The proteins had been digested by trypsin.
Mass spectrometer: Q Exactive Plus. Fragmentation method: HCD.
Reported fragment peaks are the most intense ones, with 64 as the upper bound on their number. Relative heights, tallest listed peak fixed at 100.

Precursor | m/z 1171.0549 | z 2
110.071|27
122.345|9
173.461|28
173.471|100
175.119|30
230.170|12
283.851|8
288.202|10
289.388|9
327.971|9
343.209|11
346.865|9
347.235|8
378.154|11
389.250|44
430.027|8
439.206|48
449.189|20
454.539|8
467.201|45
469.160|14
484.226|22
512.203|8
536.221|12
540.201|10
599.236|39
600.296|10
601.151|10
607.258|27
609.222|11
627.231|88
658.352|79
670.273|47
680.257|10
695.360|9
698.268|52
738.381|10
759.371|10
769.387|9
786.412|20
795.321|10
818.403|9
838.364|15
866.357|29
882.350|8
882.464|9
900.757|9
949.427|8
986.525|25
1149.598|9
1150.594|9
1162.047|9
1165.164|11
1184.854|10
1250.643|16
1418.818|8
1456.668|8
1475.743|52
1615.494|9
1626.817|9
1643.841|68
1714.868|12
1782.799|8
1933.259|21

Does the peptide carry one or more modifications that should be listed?
Modified: yes (carbamidomethylation on C7).

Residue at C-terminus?
Arginine [R].

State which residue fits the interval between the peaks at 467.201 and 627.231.
The gap amounts to 160.030; the matching residue is cysteine (C) with carbamidomethylation at residue mass 160.031.

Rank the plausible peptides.
- SAGGGHC[Carbamidomethyl]APAPQTYTVQPGDTLR - 99%

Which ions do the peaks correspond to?
| m/z | ion |
|---|---|
| 110.07 | imm H |
| 175.12 | y1 |
| 288.20 | y2 |
| 389.25 | y3 |
| 439.21 | a6 |
| 449.19 | b6-H2O |
| 467.20 | b6 |
| 599.24 | a7 |
| 609.22 | b7-H2O |
| 627.23 | b7 |
| 658.35 | y6 |
| 670.27 | a8 |
| 680.26 | b8-H2O |
| 698.27 | b8 |
| 738.38 | y13^2 |
| 769.39 | y7-NH3 |
| 786.41 | y7 |
| 795.32 | b9 |
| 838.36 | a10 |
| 866.36 | b10 |
| 986.53 | y9 |
| 1149.60 | y10 |
| 1150.59 | y10+i |
| 1162.05 | p-H2O^2 |
| 1250.64 | y11 |
| 1475.74 | y13 |
| 1626.82 | y15-NH3 |
| 1643.84 | y15 |
| 1714.87 | y16 |

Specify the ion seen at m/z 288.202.
m/z 288.202 = y2; the last 2 residues (LR), charge 1+.

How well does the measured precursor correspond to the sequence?
Theory gives m/z 1171.0531; the error is then +1.5 ppm.